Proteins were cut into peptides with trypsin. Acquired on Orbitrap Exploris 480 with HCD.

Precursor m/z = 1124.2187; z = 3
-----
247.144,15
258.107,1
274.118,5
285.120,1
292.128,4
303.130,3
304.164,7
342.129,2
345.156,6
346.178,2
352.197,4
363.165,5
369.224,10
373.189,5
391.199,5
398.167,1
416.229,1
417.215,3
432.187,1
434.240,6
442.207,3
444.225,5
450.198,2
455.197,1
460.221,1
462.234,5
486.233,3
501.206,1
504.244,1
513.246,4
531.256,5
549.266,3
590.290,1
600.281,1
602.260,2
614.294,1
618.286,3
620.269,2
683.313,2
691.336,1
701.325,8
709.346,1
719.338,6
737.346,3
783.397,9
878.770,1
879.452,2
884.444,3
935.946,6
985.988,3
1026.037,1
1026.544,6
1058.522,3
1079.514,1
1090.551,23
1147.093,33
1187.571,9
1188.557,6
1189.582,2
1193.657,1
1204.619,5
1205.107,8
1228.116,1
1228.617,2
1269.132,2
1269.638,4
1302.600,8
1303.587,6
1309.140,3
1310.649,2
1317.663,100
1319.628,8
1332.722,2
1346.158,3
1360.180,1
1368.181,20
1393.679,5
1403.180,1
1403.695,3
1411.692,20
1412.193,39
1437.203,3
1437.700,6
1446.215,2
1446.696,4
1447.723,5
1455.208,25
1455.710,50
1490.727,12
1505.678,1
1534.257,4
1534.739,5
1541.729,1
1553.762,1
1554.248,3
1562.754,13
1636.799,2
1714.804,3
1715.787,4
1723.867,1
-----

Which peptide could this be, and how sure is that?
VFGSASSTPEDLPLVRPLSDDEFQPWMPPR [99%]

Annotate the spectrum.
369.224 (y3 +PPR); 783.397 (y6 +PWM); 1058.522 (y8 +FQ); 1187.571 (y9 +E); 1302.600 (y10 +D); 1714.804 (y14); 935.946 (y15^2 +R); 1090.551 (y18^2 +PLV); 1147.093 (y19^2 +L); 1269.132 (y21^2 +ED); 1317.663 (y22^2 +P); 1368.181 (y23^2 +T); 1411.692 (y24^2 +S); 1455.208 (y25^2 +S); 1490.727 (y26^2 +A); 1534.257 (y27^2 +S); 1562.754 (y28^2 +G); 247.144 (b2 +VF); 304.164 (b3 +G); 391.199 (b4 +S); 462.234 (b5 +A); 549.266 (b6 +S); 737.346 (b8 +ST); 352.197 (y3-17); 1309.140 (y22-17^2); 1403.180 (y24-17^2); 1446.215 (y25-18^2); 1446.696 (y25-17^2); 1553.762 (y28-18^2); 1554.248 (y28-17^2); 373.189 (b4-18); 444.225 (b5-18); 531.256 (b6-18); 618.286 (b7-18); 719.338 (b8-18); 1541.729 (b28-17^2); 434.240 (a5); 274.118 (int. FGS-18); 292.128 (int. FGS); 303.130 (int. GSAS); 342.129 (int. PED); 363.165 (int. FGSA); 1269.638 (y21^2+i); 1412.193 (y24^2+i); 1455.710 (y25^2+i)

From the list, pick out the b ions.
b2, b3, b4, b5, b6 and b8.

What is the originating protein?
Endonuclease (Pden_2088, A1B3T6), residues 386 to 415.